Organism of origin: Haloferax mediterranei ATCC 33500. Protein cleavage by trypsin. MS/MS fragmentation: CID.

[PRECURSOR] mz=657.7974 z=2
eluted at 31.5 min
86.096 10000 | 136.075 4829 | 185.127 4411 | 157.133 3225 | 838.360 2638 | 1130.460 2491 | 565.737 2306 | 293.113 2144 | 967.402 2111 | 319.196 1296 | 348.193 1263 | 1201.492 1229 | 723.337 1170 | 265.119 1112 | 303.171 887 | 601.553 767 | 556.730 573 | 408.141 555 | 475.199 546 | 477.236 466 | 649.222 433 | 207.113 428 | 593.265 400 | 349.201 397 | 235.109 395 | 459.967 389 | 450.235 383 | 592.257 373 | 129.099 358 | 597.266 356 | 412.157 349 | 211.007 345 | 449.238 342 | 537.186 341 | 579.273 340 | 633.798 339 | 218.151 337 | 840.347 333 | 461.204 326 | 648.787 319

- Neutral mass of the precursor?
  1313.580 Da, the result of (m/z minus 1.00728) times 2.

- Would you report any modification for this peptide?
  No, there is none to report.

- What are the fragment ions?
  86.096 [immonium L/I], 136.075 [immonium Y], 185.127 [b2], 157.133 [a2], 838.360 [y8], 1130.460 [y10], 565.737 [y10^2], 293.113 [internal-YE], 967.402 [y9], 319.196 [y3], 348.193 [b3], 1201.492 [y11], 723.337 [y7], 265.119 [internal-YE-CO], 556.730 [y10-H2O^2], 408.141 [internal-YED], 475.199 [y9-H2O^2], 477.236 [b4], 207.113 [internal-AY-CO], 235.109 [internal-AY], 450.235 [y4], 592.257 [b5], 449.238 [a4], 579.273 [y5], 218.151 [y2], 648.787 [prec-H2O^2]

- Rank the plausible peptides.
  IAYEDGSEMTAK
Confidence in the match: 99%

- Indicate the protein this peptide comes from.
  Uncharacterized protein (HFX_2289, I3R6W6), residues 27 to 38.

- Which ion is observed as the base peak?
  At m/z 86.096 the ion is immonium L/I, which denotes the immonium ion of leucine or isoleucine.

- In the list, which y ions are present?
  y2, y3, y4, y5, y7, y8, y9, y10 and y11.

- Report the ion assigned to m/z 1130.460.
  For m/z 1130.460, the assignment is y10: the last 10 residues (YEDGSEMTAK), charge 1+.